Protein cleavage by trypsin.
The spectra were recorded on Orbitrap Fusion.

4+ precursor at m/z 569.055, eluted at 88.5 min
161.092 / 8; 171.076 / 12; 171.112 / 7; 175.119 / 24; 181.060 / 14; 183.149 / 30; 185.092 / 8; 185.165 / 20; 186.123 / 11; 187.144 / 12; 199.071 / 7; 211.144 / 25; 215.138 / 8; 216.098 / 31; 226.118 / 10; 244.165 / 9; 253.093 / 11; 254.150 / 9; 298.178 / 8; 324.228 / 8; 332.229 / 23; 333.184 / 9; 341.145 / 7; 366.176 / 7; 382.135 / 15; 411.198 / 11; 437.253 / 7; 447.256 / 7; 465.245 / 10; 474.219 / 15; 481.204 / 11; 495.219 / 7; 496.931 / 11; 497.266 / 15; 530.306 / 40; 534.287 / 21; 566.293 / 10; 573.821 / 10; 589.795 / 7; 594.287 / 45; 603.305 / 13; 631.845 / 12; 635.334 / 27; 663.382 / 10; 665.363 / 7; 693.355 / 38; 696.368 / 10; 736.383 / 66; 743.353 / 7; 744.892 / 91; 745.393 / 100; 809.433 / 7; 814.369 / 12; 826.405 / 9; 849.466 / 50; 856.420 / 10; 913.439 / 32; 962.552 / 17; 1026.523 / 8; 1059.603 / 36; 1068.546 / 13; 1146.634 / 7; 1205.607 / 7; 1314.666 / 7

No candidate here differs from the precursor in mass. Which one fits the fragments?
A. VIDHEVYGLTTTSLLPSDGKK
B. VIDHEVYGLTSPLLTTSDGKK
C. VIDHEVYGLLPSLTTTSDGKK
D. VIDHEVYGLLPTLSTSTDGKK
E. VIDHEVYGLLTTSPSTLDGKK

Answer: B

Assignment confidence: high
Peak assignments:
y3 332.23
y4 447.26
y5 534.29
y6 635.33
y7 736.38
y8 849.47
y9 962.55
y10 1059.60
y10^2 530.31
y11 1146.63
y11^2 573.82
b4 465.25
b5 594.29
b6 693.36
b7 856.42
b8 913.44
b9 1026.52
a2 185.17
a4 437.25
a5 566.29
a6 665.36
internal GL 171.11
internal PL-28 183.15
internal SP 185.09
internal GK 186.12
internal LT-28 187.14
internal PL 211.14
internal LT 215.14
internal DH 253.09
internal SPL 298.18
internal PLL 324.23
internal IDH 366.18
internal DHE 382.14
internal DHEV 481.20
internal IDHE 495.22